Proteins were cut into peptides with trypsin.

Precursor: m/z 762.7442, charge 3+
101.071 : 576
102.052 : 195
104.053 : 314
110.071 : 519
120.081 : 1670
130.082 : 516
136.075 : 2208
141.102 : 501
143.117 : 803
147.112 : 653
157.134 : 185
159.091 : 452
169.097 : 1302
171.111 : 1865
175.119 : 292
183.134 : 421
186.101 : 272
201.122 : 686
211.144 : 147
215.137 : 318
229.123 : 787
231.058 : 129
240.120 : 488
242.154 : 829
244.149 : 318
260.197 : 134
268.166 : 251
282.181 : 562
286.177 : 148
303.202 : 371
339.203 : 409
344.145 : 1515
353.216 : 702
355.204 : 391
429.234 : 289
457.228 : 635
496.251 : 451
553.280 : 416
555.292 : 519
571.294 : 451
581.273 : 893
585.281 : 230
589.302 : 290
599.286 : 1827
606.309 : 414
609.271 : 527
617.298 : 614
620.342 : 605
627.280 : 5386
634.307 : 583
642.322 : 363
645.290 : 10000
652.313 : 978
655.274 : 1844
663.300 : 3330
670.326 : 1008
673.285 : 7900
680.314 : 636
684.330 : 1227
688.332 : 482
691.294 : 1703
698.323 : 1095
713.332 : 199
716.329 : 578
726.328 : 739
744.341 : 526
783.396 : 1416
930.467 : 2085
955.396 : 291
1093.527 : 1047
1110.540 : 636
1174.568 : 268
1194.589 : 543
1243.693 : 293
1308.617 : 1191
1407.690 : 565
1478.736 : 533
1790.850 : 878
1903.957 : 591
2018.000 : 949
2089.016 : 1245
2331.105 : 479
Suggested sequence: VAAPAIALTAVNTYFVEAEHAK
Confidence: very strong
Mods: none; Chemical formula: C105H164N26O31; Cleavages seen: 14 of 21; Observed mass: 2285.211 Da; Peptide ends: one end was not made by the enzyme
Assigned peaks: 147.112 y1; 355.204 y3; 555.292 y5; 684.330 y6; 783.396 y7; 930.467 y8; 1093.527 y9; 1194.589 y10; 1308.617 y11; 1407.690 y12; 1478.736 y13; 171.111 b2; 242.154 b3; 339.203 b4; 201.122 y2-NH3; 457.228 y8-NH3²⁺; 143.117 a2; 268.166 internal-ALT-H2O; 282.181 internal-PAI; 286.177 internal-ALT; 353.216 internal-APAI; 110.071 H immonium; 120.081 F immonium; 136.075 Y immonium